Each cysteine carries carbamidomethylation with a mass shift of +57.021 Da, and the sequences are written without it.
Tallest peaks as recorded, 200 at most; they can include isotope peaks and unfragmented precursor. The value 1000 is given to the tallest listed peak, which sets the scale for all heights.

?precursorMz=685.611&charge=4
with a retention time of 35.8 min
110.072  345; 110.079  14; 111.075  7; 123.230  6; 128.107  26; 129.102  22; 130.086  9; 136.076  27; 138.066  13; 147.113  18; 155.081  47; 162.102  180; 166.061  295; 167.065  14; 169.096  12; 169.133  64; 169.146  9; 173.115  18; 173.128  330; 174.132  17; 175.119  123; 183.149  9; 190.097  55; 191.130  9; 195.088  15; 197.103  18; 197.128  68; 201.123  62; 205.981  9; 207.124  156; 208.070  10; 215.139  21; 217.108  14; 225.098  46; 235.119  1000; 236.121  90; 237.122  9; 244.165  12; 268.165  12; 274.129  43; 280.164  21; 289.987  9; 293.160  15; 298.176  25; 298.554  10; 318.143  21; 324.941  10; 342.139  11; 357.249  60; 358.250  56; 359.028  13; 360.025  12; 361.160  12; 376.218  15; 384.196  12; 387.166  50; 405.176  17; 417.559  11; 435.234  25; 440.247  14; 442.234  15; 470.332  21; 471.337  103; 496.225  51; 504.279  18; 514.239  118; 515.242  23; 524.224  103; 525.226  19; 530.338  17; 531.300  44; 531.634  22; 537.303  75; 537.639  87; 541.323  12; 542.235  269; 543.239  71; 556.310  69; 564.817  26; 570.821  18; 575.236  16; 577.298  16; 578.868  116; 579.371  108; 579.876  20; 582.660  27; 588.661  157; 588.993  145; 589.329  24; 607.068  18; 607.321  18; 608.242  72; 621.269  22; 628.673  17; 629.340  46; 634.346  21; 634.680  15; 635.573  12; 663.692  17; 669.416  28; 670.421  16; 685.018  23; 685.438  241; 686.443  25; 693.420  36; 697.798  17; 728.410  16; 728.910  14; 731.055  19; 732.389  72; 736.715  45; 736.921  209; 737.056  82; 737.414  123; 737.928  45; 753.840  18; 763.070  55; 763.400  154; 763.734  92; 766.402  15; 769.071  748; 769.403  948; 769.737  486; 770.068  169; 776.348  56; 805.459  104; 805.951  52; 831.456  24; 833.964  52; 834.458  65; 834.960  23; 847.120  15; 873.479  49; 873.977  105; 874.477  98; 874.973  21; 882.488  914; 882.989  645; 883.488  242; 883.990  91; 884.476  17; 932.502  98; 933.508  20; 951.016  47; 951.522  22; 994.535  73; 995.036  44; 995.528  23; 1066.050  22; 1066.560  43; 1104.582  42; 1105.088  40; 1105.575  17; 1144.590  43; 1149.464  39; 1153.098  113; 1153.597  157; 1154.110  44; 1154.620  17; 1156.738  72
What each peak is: 175.119 = y1 +R; 1156.738 = y9; 578.868 = y9^2; 736.921 = y12^2 +SND; 805.459 = y13^2 +H; 537.303 = y13^3; 833.964 = y14^2 +G; 556.310 = y14^3; 882.488 = y15^2 +P; 588.661 = y15^3; 951.016 = y16^2 +H; 634.346 = y16^3; 994.535 = y17^2 +S; 1104.582 = y19^2 +GY; 736.715 = y19^3; 1153.098 = y20^2 +P; 769.071 = y20^3; 201.123 = b2 +SI; 298.176 = b3 +P; 435.234 = b4 +H; 541.323 = y4-17; 669.416 = y5-17; 728.410 = y12-17^2; 873.479 = y15-18^2; 873.977 = y15-17^2; 1144.590 = y20-17^2; 280.164 = b3-18; 173.128 = a2; 155.081 = internal PG; 195.088 = internal GH; 197.103 = internal SH-28; 207.124 = internal PH-28; 225.098 = internal SH; 235.119 = internal PH; 318.143 = internal PGY; 405.176 = internal PGYS; 542.235 = internal PGYSH; 608.242 = internal PGHSND; 110.072 = immonium H; 136.076 = immonium Y; 111.075 = immonium H+i; 174.132 = a2+i; 236.121 = internal PH+i; 237.122 = internal PH+2i; 537.639 = y13^3+i; 543.239 = internal PGYSH+i; 579.371 = y9^2+i; 579.876 = y9^2+2i; 588.993 = y15^3+i; 589.329 = y15^3+2i; 634.680 = y16^3+i; 670.421 = y5-17+i; 728.910 = y12-17^2+i; 737.056 = y19^3+i; 769.403 = y20^3+i; 769.737 = y20^3+2i; 770.068 = y20^3+3i; 874.477 = y15-17^2+i; 874.973 = y15-17^2+2i; 882.989 = y15^2+i; 883.488 = y15^2+2i; 883.990 = y15^2+3i; 951.522 = y16^2+i; 995.036 = y17^2+i; 1105.088 = y19^2+i; 1153.597 = y20^2+i
Peptide matches:
#1 SIPHPGYSHPGHSNDLMLIKLNRR (prob. 85%)
Modified residues: none; Calculated monoisotopic mass: 2738.4187 Da; Intensity explained: 72%; Bond coverage: 12 of 23; Order taken from the database: S1-I2, G6-Y7, S13-D15, L16-R23

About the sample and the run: This sample is of Homo sapiens origin. Precursors were fragmented using HCD.